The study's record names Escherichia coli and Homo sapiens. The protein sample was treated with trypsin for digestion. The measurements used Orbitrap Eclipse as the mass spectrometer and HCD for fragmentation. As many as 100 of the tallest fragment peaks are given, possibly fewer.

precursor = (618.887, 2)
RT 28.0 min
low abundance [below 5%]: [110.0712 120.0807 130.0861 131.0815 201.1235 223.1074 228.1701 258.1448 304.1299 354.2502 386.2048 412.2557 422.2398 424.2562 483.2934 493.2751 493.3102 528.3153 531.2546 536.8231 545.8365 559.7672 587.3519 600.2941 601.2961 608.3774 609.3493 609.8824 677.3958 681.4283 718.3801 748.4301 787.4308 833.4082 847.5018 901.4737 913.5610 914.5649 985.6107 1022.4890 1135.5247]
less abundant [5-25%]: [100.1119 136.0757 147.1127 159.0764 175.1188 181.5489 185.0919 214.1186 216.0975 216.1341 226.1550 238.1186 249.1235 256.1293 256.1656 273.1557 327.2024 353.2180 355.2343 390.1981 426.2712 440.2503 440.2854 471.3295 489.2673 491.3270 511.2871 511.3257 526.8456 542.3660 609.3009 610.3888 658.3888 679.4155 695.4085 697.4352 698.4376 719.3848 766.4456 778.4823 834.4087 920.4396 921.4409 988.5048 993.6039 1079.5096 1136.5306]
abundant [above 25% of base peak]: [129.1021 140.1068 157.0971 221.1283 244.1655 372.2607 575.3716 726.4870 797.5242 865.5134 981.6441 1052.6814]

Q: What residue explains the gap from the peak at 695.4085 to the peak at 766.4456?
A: The two peaks differ by 71.0371; this matches alanine (A), residue mass 71.0371.

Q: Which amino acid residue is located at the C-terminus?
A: Lysine, K.

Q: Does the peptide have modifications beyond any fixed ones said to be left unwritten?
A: Yes, report propionylation on K4 and propionylation on K6.

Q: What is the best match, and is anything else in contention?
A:
#1 SPAK(+56.03)AK(+56.03)AVKPK (0.90)

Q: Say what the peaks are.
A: 244.1655 [y2], 797.5242 [y7], 129.1021 [y1-H2O], 575.3716 [y10²⁺], 372.2607 [y3], 157.0971 [a2], 981.6441 [y8], 1052.6814 [y9], 726.4870 [y6], 865.5134 [b8], 440.2503 [b4], 226.1550 [y2-H2O], 185.0919 [b2], 766.4456 [b7], 147.1127 [y1], 526.8456 [y9²⁺], 511.2871 [b5], 542.3660 [y5], 256.1293 [b3], 327.2024 [internal AK(+56.03)A], 695.4085 [b6], 353.2180 [internal PAK(+56.03)], 491.3270 [y8²⁺], 256.1656 [internal AK(+56.03)], 471.3295 [y4], 238.1186 [b3-H2O], 426.2712 [internal AK(+56.03)AV], 993.6039 [b9], 355.2343 [y3-NH3], 511.3257 [internal AK(+56.03)AK(+56.03)], 440.2854 [internal K(+56.03)AK(+56.03)], 679.4155 [internal PAK(+56.03)AK(+56.03)A], 609.8824 [precursor-H2O²⁺], 608.3774 [internal PAK(+56.03)AK(+56.03)], 422.2398 [b4-H2O], 412.2557 [a4], 130.0861 [y1-NH3], 424.2562 [b8-H2O²⁺], 483.2934 [a5], 748.4301 [b7-H2O], 228.1701 [internal VK], 354.2502 [y3-H2O], 847.5018 [b8-H2O], 677.3958 [b6-H2O], 545.8365 [b10²⁺], 493.2751 [b5-H2O]

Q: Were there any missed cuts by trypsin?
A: No missed cleavages.

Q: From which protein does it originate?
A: Histone H1.4 (H1-4, P10412, Homo sapiens), residues 187 to 197 (not unique: other genes encoding it, 1).